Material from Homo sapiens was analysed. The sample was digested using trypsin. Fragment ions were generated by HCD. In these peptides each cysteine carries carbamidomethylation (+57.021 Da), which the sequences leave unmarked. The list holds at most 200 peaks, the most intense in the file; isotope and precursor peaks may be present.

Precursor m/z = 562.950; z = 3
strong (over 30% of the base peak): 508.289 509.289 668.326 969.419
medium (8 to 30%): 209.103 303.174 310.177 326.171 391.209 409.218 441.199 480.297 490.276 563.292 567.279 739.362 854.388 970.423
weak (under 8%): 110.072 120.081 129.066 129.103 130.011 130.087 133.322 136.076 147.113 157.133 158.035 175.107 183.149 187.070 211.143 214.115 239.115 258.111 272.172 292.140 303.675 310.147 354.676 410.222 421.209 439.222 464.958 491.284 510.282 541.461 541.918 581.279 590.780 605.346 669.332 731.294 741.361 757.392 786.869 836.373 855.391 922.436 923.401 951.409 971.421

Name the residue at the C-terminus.
Lysine (K).

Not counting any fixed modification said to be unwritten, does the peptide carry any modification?
None to report.

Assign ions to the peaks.
147.113 [y1], 310.177 [y2], 439.222 [y3], 567.279 [y4], 668.326 [y5], 739.362 [y6], 854.388 [y7], 969.419 [y8], 209.103 [b2], 409.218 [b4], 508.289 [b5], 605.346 [b6], 303.174 [b6(2+)], 129.103 [y1-H2O], 130.087 [y1-NH3], 421.209 [y3-H2O], 836.373 [y7-H2O], 951.409 [y8-H2O], 581.279 [y10-H2O(2+)], 292.140 [b3-H2O], 391.209 [b4-H2O], 490.276 [b5-H2O], 480.297 [a5], 183.149 [internal PL-CO], 187.070 [internal DA], 211.143 [internal PL], 239.115 [internal HT], 326.171 [internal PLD], 441.199 [internal PLDD], 110.072 [immonium H], 136.076 [immonium Y], 303.675 [b6(2+) iso1], 410.222 [b4 iso1], 491.284 [b5-H2O iso1], 509.289 [b5 iso1], 669.332 [y5 iso1], 855.391 [y7 iso1], 970.423 [y8 iso1], 971.421 [y8 iso2]

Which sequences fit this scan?
AHTVVPLDDATQEYK
Match probability: 0.99